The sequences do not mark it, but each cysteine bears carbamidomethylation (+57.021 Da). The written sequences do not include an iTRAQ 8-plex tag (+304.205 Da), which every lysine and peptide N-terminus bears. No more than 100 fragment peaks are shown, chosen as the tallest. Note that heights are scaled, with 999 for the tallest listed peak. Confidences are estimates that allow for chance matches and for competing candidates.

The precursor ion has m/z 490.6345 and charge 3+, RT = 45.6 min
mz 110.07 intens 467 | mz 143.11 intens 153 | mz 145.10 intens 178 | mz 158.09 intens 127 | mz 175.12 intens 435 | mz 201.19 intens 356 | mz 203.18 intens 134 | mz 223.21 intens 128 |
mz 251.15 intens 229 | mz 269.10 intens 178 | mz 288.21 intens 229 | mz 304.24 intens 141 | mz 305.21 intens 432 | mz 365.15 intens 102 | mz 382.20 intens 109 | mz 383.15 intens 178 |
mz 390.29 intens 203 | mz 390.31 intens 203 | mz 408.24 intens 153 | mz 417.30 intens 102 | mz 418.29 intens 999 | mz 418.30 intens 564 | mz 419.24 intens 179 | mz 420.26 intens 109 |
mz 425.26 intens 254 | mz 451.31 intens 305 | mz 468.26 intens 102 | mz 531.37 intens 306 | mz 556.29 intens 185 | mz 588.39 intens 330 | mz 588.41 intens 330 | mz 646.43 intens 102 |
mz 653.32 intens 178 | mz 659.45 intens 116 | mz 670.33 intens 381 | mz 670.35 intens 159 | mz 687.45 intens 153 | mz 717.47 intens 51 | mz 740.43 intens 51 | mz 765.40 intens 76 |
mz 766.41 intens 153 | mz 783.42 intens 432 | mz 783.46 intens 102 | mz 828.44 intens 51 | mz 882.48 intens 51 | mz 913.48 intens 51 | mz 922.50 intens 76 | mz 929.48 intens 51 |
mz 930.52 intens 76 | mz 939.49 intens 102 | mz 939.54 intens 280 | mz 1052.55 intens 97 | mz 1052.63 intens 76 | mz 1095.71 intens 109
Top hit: LIGVLNMHLR
How sure: firm, 99%
Error: -2.6 ppm
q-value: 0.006
Protein match: Single-pass membrane protein with coiled-coil domains 3 (SMCO3, A0ABI7ZVH3)
Location: 39-48
Species: Felis catus
Neutral mass: 1468.882 Da
Residues whose order the peaks leave open: I2-G3
Peak annotations:
| m/z | ion |
|---|---|
| 175.12 | y1 |
| 288.21 | y2 |
| 425.26 | y3 |
| 556.29 | y4 |
| 670.35 | y5 |
| 783.42 | y6 |
| 882.48 | y7 |
| 418.30 | b1 |
| 588.41 | b3 |
| 408.24 | y3-NH3 |
| 653.32 | y5-NH3 |
| 766.41 | y6-NH3 |
| 922.50 | y8-NH3 |
| 383.15 | int(NMH) |
| 110.07 | imm(H) |
| 305.21 | intact tag |

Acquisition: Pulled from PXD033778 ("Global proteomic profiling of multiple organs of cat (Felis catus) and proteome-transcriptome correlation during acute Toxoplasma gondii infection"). The biological material was derived from Felis catus. Enzymatic digestion was performed using trypsin. The measurements were made on TripleTOF 5600.